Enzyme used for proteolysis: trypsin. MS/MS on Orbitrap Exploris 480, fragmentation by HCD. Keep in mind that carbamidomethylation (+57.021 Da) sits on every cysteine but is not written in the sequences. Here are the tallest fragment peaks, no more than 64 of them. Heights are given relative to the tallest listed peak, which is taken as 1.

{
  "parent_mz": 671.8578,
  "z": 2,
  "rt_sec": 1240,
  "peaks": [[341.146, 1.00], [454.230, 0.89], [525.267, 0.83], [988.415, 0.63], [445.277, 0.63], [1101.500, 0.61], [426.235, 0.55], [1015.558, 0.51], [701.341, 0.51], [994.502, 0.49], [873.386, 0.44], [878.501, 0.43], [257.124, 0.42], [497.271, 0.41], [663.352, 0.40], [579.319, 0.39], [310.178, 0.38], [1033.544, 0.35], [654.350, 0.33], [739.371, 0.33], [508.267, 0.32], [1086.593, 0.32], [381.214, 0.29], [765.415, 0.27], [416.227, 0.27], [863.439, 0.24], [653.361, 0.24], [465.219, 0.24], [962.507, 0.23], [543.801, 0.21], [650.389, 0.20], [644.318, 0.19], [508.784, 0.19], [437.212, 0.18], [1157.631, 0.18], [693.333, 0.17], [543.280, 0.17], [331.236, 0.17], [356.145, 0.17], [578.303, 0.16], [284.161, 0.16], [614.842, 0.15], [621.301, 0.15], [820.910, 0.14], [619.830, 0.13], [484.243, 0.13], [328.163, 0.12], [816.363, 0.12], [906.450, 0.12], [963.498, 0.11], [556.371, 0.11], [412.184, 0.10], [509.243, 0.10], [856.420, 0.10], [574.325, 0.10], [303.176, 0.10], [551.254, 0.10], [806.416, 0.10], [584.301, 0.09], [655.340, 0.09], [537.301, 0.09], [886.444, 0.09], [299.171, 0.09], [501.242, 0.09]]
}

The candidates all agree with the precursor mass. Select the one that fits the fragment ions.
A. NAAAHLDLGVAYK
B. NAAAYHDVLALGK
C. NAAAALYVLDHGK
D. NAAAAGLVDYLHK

Answer: A, NAAAHLDLGVAYK. A count of matched b and y ions gives 21 for A, 8 for B, 9 for C and 8 for D.

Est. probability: 0.99
Assignments: b3 at 257.124 | y2 at 310.178 | b4 at 328.163 | y3 at 381.214 | internal AHLD at 437.212 | b5 at 465.219 | b11-H2O^2+ at 508.267 | y5 at 537.301 | y10^2+ at 543.801 | b6 at 578.303 | y11^2+ at 579.319 | y12^2+ at 614.842 | y6 at 650.389 | prec-NH3^2+ at 663.352 | b7 at 693.333 | y7 at 765.415 | b8 at 806.416 | b9 at 863.439 | y8 at 878.501 | b10 at 962.507 | y9 at 1015.558 | b11 at 1033.544 | y10 at 1086.593 | y11 at 1157.631
Looks chimeric with: LELDGDGPMGPSR, charge 2, m/z 672.32; its peaks: y4 at 416.227 | y6 at 644.318 | y7 at 701.341 | y8 at 816.363 | y9 at 873.386 | y10 at 988.415 | y11 at 1101.500